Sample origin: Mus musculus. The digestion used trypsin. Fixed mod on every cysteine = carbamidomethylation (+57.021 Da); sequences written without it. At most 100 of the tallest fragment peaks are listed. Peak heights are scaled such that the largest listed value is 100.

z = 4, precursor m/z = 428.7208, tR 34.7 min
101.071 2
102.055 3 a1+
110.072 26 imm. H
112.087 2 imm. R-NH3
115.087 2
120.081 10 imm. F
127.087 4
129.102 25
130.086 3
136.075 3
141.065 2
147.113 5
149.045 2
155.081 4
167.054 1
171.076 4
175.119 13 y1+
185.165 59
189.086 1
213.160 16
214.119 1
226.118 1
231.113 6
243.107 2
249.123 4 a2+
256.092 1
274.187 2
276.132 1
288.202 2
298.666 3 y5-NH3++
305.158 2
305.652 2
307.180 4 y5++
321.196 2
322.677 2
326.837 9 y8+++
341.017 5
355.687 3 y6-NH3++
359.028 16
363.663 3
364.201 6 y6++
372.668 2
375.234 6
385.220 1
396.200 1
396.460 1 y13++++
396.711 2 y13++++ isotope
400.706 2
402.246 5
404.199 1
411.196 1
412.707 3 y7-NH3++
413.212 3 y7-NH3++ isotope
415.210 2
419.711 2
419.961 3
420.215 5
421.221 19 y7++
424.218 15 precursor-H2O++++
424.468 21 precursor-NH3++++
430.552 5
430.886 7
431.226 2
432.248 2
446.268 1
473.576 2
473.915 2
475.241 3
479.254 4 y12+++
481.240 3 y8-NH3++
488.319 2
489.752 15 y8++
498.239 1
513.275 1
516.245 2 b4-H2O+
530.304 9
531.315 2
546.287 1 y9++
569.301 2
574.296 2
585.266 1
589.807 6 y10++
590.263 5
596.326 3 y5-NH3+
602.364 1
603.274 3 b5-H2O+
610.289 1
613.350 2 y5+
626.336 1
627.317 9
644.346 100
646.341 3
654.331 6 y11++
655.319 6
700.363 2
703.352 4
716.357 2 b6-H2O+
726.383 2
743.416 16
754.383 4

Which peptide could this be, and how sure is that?
EFKESLHNNPANRR
Certainty: 99%